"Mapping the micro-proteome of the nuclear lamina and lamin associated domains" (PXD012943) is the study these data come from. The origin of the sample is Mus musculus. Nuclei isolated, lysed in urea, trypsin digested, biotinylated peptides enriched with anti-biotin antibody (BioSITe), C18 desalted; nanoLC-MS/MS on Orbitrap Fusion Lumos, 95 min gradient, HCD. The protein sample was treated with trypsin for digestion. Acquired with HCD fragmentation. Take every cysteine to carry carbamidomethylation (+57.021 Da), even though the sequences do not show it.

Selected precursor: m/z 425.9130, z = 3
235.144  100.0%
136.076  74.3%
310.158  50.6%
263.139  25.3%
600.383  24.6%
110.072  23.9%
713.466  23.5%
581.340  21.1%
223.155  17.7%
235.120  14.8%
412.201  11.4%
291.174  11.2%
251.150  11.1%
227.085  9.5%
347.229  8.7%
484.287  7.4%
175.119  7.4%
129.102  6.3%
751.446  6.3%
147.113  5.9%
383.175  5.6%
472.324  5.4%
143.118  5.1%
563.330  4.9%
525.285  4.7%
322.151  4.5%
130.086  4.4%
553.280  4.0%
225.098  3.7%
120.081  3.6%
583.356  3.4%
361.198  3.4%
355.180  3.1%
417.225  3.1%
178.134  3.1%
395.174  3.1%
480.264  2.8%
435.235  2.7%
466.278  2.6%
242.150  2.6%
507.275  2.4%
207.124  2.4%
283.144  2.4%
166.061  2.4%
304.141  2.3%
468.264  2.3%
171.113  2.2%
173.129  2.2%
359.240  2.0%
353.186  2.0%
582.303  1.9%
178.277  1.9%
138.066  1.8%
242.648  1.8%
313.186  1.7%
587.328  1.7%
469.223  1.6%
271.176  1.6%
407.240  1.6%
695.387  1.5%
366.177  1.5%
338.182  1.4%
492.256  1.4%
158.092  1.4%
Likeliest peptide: GK[Biotin]IGLPHSIK
Conf.: probable, 85%
Chemical formula: C58H98N16O14S; Monoisotopic mass: 1274.7169 Da; Mass error: +0.2 ppm; Protein match: RNA-binding protein 39 (Rbm39, Q8VH51); Position in protein: 110-119; Species: Mus musculus; Neutral mass: 1274.717 Da; Order taken from the database: G1-K2, S8-I9
Labelled peaks: imm. H (110.072); y1-H2O (129.102); y1-NH3 (130.086); y1 (147.113); y4^2+ (242.648); b4-NH3^2+ (283.144); y5^2+ (291.174); int. PHS-H2O (304.141); int. PHS (322.151); int. HSI (338.182); y3 (347.229); b2-NH3 (395.174); b2 (412.201); int. LPHS (435.235); y4-H2O (466.278); y4 (484.287); b3-H2O (507.275); b3 (525.285); y5-H2O (563.330); y5 (581.340); b4 (582.303); b5 (695.387); y7 (751.446)